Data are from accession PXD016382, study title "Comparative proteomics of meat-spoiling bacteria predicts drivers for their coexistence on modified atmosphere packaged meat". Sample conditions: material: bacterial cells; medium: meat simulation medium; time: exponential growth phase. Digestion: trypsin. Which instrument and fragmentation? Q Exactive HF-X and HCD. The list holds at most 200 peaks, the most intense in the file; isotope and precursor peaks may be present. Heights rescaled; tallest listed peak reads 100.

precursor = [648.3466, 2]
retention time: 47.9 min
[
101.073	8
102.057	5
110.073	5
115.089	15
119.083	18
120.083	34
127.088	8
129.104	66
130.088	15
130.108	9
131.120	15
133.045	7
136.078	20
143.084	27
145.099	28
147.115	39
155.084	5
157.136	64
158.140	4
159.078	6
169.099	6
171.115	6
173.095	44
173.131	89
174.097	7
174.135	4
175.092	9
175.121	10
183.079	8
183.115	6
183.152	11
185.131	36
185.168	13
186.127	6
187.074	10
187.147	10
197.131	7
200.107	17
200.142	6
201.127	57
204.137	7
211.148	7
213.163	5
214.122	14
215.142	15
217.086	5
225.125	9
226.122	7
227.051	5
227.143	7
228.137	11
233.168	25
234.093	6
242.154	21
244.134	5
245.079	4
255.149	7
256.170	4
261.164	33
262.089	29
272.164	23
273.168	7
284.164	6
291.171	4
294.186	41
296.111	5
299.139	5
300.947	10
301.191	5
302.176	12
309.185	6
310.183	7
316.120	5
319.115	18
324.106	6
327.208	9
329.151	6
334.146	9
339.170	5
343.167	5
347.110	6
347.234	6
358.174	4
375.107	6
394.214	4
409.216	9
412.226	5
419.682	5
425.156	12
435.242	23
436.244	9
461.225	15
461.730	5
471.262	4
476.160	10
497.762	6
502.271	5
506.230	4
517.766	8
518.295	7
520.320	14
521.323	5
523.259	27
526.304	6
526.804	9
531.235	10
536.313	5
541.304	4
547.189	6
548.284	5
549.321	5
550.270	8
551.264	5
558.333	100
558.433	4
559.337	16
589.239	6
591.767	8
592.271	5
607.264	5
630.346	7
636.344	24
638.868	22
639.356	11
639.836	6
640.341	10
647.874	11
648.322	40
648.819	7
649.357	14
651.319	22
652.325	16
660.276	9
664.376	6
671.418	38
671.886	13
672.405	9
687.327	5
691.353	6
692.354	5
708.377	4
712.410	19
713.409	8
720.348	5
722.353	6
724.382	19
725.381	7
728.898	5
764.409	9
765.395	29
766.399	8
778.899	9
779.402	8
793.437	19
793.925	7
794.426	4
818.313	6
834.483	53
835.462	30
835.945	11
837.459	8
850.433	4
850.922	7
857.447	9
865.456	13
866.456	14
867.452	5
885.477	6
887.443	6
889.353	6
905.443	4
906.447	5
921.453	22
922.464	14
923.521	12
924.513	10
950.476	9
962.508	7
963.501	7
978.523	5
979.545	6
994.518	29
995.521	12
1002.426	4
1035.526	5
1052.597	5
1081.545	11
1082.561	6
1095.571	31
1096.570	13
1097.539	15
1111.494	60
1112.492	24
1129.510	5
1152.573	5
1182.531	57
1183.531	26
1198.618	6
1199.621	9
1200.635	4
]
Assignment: SLTC[Carbamidomethyl]YLPNSIK
P(correct): 99%
Formula: C57H94N14O18S
Monoisotopic mass: 1294.6591 Da
Share of listed intensity explained: 26%
Taxon: Brochothrix thermosphacta
Neutral mass: 1294.679 Da
Fragment assignments:
y1 147.115
y3 347.234
y5 558.333
y6 671.418
y7 834.483
y8 994.518
y8++ 497.762
y9 1095.571
y9++ 548.284
b2 201.127
b3 302.176
y1-H2O 129.104
y1-NH3 130.088
y5-NH3 541.304
y6-H2O++ 327.208
b2-H2O 183.115
b3-H2O 284.164
b5-H2O 607.264
b6-H2O 720.348
a2 173.131
p-NH3++ 639.836
PNS internal 299.139
LPNS internal 412.226
TC[Carbamidomethyl]Y internal 425.156
imm C(cam) 133.045
imm Y 136.078
y1-H2O isotope 130.108
a2 isotope 174.135
y5 isotope 559.337
y8 isotope 995.521
y9 isotope 1096.570